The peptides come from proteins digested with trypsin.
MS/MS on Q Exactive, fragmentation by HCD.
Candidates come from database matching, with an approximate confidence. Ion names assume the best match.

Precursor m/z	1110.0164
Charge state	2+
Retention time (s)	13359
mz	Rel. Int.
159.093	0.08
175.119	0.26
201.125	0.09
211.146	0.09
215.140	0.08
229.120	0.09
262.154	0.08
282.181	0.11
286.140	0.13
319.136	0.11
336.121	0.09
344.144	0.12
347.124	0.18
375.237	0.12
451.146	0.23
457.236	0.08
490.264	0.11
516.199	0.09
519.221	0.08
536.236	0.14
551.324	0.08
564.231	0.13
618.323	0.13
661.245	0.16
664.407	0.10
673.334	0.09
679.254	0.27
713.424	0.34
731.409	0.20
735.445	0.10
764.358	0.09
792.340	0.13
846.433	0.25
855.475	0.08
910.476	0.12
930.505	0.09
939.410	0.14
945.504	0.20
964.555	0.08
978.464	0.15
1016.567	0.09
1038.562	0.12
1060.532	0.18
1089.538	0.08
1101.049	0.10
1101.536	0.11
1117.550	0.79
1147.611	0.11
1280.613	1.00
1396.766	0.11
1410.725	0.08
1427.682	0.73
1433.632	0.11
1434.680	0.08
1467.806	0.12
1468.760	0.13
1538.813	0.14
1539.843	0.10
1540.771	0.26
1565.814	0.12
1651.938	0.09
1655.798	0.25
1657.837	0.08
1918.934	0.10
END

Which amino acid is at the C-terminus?
Arginine (R)

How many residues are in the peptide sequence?
Number of residues: 19.

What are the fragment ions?
y1 = 175.119, y2 = 262.154, y3 = 375.237, y4 = 490.264, y5 = 618.323, y6 = 731.409, y7 = 846.433, y8 = 945.504, y9 = 1060.532, y10 = 1117.550, y11 = 1280.613, y12 = 1427.682, y13 = 1540.771, y14 = 1655.798, b3 = 336.121, b4 = 451.146, b5 = 564.231, b6 = 679.254, b7 = 792.340, b8 = 939.410, b6-H2O = 661.245, a5 = 536.236, internal LS = 201.125, internal DL = 229.120, internal DDL = 344.144

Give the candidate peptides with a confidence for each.
YGDDLDLFYGDVDLQDLSR
How sure: 0.99

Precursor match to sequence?
Theoretical m/z = 1110.0106, thus error = +5.2 ppm.

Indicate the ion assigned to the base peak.
The peak at m/z 1280.613 is y11: the last 11 residues (YGDVDLQDLSR), charge 1+.

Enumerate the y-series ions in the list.
y1, y2, y3, y4, y5, y6, y7, y8, y9, y10, y11, y12, y13 and y14.

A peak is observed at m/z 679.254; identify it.
That peak, m/z 679.254, is b6: the first 6 residues (YGDDLD), charge 1+.